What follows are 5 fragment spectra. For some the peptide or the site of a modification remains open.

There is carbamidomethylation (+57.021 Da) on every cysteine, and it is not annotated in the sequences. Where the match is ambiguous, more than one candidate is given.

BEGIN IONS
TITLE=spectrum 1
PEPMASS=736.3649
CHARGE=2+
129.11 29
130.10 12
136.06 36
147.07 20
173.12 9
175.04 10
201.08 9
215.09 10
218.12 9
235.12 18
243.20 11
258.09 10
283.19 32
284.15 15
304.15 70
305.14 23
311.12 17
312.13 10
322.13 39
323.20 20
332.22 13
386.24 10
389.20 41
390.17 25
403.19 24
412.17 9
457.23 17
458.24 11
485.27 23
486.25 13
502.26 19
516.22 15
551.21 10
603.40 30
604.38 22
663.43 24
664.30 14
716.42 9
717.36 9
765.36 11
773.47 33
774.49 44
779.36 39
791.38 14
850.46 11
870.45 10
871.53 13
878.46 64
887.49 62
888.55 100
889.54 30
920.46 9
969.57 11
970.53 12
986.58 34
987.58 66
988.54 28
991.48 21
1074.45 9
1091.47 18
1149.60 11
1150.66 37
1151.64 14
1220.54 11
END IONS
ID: none found

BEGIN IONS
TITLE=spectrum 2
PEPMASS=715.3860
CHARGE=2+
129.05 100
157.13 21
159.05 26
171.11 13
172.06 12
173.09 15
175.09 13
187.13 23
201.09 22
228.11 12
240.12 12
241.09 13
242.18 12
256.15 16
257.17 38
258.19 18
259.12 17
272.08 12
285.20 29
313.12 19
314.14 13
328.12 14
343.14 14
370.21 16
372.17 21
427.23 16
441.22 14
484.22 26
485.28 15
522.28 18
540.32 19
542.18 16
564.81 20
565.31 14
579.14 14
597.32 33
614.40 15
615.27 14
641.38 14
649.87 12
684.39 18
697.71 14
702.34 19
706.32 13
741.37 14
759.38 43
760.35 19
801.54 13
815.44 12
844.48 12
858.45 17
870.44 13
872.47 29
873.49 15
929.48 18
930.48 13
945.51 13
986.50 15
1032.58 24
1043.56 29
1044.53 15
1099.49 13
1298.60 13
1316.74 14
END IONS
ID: not identified

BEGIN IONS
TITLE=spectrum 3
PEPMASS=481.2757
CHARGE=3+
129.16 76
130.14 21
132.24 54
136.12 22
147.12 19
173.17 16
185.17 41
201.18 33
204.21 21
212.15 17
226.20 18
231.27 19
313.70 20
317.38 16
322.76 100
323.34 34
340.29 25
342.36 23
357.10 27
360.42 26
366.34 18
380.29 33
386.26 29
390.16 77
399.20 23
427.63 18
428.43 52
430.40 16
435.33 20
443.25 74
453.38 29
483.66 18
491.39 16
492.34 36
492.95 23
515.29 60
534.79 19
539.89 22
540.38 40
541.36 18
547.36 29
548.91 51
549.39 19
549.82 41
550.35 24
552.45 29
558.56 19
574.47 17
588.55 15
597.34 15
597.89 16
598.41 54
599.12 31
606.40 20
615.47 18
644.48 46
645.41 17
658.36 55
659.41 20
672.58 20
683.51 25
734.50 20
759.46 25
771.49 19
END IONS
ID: DLISKNIAEPTLK
Assignment confidence: 0.30
Lower-ranked matches: KPPEQQQFLLTL (confidence 0.10)
The fragments do not clearly separate these candidates.
Annotation under the best match: 147.12 (y1); 658.36 (y6); 771.49 (y7); 386.26 (y7²⁺); 342.36 (b3); 428.43 (b8²⁺); 492.95 (b9²⁺); 129.16 (y1-H2O); 201.18 (a2); 443.25 (y8²⁺ or y12³⁺); 659.41 (y6 isotope)

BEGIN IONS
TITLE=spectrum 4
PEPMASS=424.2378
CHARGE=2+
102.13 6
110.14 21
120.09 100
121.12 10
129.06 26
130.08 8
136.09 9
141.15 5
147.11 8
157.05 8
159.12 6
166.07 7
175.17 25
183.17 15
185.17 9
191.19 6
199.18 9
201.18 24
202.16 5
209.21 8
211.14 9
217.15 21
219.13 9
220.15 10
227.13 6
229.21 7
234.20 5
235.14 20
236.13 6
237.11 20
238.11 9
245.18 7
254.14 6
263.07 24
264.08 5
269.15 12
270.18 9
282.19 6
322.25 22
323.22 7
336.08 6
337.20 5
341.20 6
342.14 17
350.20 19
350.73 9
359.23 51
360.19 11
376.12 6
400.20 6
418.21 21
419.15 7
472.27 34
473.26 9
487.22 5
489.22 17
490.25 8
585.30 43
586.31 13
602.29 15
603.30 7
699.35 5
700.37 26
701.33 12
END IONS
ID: FDILPSR
Assignment confidence: 0.95
Lower-ranked matches: none in contention
PTMs: none
Precursor error: +1.3 ppm
Organism: Homo sapiens
Residues the ladder does not order: P5-S6
Annotation: 175.17 (y1); 359.23 (y3); 472.27 (y4); 585.30 (y5); 700.37 (y6); 350.73 (y6²⁺); 263.07 (b2); 376.12 (b3); 489.22 (b4); 157.05 (y1-H2O); 341.20 (y3-H2O); 235.14 (a2); 360.19 (y3 isotope); 473.26 (y4 isotope); 701.33 (y6 isotope)

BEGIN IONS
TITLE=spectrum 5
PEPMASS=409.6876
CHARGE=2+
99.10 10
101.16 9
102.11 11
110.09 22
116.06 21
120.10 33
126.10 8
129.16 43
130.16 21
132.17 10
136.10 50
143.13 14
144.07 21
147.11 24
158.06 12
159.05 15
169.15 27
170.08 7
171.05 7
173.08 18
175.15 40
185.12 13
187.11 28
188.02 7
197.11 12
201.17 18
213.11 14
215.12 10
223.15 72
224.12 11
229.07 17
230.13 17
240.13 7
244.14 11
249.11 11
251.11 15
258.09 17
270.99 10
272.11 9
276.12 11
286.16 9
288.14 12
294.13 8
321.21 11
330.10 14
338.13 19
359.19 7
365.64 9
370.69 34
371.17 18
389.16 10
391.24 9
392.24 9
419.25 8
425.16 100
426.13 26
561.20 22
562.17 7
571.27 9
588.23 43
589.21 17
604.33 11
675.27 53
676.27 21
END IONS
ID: not identified

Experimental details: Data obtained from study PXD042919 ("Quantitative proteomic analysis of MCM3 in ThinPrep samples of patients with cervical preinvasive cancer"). The sample derives from Homo sapiens. Pilot clinical proteomics study testing whether proteins measured in residual ThinPrep cervical cytology samples (notably MCM3 and EVPL) can discriminate women with no lesion (NILM), ASC-US and low-grade lesion or worse (≥LSIL). These runs are the label-free DDA shotgun analyses of individual patient ThinPrep samples, measured in monthly batches on two Orbitrap instruments; targeted PRM was used for quantification. Enzymatic digestion was performed using trypsin. Fragment masses are of low resolution, good to about 0.5 m/z.